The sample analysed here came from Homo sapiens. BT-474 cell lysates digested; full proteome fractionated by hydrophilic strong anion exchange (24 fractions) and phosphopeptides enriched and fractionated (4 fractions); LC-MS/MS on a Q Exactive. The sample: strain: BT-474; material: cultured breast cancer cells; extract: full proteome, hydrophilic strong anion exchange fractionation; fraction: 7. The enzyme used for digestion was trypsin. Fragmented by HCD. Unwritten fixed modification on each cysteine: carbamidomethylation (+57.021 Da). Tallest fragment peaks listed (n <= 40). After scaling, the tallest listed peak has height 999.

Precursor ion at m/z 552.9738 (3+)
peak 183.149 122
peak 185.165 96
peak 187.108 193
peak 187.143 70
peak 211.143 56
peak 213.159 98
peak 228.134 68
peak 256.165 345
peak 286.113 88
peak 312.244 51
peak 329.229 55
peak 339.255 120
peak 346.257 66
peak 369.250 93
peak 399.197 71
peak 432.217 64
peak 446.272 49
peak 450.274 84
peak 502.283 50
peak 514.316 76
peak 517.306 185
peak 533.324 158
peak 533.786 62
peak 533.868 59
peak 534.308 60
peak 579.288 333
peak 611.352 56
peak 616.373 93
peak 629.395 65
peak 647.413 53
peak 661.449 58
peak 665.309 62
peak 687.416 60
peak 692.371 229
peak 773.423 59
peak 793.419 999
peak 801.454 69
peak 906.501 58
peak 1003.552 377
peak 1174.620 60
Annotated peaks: 432.22 [y3], 579.29 [y4], 692.37 [y5], 793.42 [y6], 906.50 [y7], 1003.55 [y8], 502.28 [y8^2], 1174.62 [y10], 256.17 [b2], 369.25 [b3], 183.15 [internal PI-CO], 185.17 [internal VI-CO], 211.14 [internal PI], 213.16 [internal VI], 228.13 [internal IN], 286.11 [internal NGN], 399.20 [internal INGN]
ID: [Carbamyl]-LVINGNPITIFQER (prob. 99%)
Monoisotopic mass: 1655.8995 Da | Precursor error: +0.0 ppm | Share of listed intensity explained: 63% | Species: Homo sapiens | Order taken from the database: L1-V2, G5-N6, Q12-R14